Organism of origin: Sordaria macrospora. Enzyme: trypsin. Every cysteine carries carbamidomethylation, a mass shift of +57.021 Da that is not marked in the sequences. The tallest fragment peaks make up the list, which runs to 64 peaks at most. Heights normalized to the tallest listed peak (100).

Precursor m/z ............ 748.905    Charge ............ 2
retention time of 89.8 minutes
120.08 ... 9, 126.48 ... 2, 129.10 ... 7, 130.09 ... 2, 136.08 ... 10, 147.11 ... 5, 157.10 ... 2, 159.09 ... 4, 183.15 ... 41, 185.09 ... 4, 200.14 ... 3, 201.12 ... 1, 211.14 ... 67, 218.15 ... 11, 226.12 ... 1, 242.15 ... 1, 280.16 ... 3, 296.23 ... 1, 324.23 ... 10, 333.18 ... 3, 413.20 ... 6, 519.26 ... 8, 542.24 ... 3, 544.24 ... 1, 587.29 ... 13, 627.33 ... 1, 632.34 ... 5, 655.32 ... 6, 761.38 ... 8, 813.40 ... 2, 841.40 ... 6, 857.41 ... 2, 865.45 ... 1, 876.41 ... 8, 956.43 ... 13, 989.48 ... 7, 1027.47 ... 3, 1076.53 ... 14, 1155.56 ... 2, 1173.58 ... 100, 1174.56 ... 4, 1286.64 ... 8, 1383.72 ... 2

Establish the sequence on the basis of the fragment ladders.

Precursor record: m/z 748.905 | charge 2+ | neutral mass 1495.795 Da.

y series, C-terminal end first, starting from the mass of water plus a proton (19.018):
y1 147.11: +128.09 = K
y2 218.15: +71.04 = A
y3 333.18: +115.03 = D
y4 519.26: +186.08 = W
y5 632.34: +113.08 = L/I
y6 761.38: +129.04 = E
y7 876.41: +115.03 = D
y8 989.48: +113.07 = L/I
y9 1076.53: +87.05 = S
y10 1173.58: +97.05 = P
y12 1383.72: +210.14 = maybe L/I + P; order not shown
Step from the last y ion to MH+: 113.08 = L/I

b series, read from the N-terminus, beginning at a proton (1.007):
b2 211.14: +210.13 = maybe L/I + P; order not shown
b3 324.23: +113.09 = L/I

b 211.14 plus y 1383.72 differs from the neutral mass plus two protons by 97.05 = P

Assigned peptide LPIPSLDELWDAK, theoretical mass 1495.792 Da. These steps cannot tell L from I.

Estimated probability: 99%
Peak labels: 129.10 [y1-18], 130.09 [y1-17], 147.11 [y1], 157.10 [int. PS-28], 159.09 [immonium W], 183.15 [a2], 185.09 [int. PS], 200.14 [y2-18], 201.12 [y2-17], 211.14 [b2], 218.15 [y2], 296.23 [a3], 324.23 [b3], 333.18 [y3], 413.20 [int. PSLD], 519.26 [y4], 542.24 [int. PSLDE], 544.24 [int. DELW], 587.29 [y10(2+)], 632.34 [y5], 761.38 [y6], 876.41 [y7], 989.48 [y8], 1076.53 [y9], 1155.56 [y10-18], 1173.58 [y10], 1383.72 [y12]